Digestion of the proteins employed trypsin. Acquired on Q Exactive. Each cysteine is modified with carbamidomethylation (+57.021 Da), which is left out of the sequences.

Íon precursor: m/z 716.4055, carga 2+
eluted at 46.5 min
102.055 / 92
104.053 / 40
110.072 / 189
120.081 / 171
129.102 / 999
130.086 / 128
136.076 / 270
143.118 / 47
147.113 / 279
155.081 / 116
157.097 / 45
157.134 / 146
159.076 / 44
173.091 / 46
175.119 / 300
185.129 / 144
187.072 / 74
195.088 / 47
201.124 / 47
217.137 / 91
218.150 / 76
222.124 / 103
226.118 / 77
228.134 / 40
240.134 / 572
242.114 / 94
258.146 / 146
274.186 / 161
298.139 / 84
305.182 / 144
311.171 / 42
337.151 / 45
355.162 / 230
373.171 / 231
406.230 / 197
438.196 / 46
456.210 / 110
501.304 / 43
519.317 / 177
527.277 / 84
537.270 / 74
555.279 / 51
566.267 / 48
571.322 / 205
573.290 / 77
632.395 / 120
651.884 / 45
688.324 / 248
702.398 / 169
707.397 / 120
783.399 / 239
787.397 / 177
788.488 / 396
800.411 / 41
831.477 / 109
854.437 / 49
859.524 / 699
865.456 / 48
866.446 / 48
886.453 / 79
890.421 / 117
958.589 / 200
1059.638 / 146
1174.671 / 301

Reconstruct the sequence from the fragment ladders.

The precursor's neutral mass is 1430.796 Da, given m/z 716.4055 and charge 2+.

Starting from water plus a proton (19.018), the y series reads from the C-terminus:
y1 147.113: +128.095 = K
y2 218.150: +71.037 = A
y3 305.182: +87.032 = S
y4 406.230: +101.048 = T
y5 519.317: +113.087 = L/I
y6 632.395: +113.078 = L/I
y? 788.488: +156.093 = possibly R, or G + V (order not shown)
y? 859.524: +71.036 = A
y? 958.589: +99.065 = V
y? 1059.638: +101.049 = T
y? 1174.671: +115.033 = D
From: last y ion; to: whole peptide (MH+); difference: 257.13 = possibly A + W, or E + K, or R + T (order not shown)

b ions, from the N-terminus, starting at a proton (1.007):
b2 258.146: +257.139 = possibly E + K, or R + T (order not shown)
b3 373.171: +115.025 = D
b5 573.290: +200.119 = possibly L/I + S, or T + V (order not shown)
b? 800.411: +227.121 = possibly A + R, or L/I + N, or Q + V (order not shown)

Putting the steps together: [257.139]DTVA[156.093]LLTSAK. This is not a full sequence. Mass does not tell L from I, so L stands for either.

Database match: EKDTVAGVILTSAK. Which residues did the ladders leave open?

257.139 = EK (calculated 257.138)
156.093 = GV (calculated 156.090)
Its calculated mass is 1430.798 Da, and the precursor gives 1430.796.

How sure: high, 99%
Peak annotations:
a_1 102.06
y_1-H2O 129.10
y_1-NH3 130.09
y_1 147.11
int. GV 157.10
int. SA 159.08
y_2-NH3 201.12
y_2 218.15
int. VAG 228.13
b_2-H2O 240.13
b_2 258.15
y_3 305.18
b_3-H2O 355.16
b_3 373.17
y_4 406.23
b_4-H2O 456.21
y_5-H2O 501.30
y_5 519.32
b_5-H2O 555.28
b_5 573.29
y_6 632.40
y_13^2 651.88
parent-H2O^2 707.40
b_8-NH3 783.40
y_8 788.49
b_8 800.41
y_9 859.52
y_10 958.59
y_11 1059.64
y_12 1174.67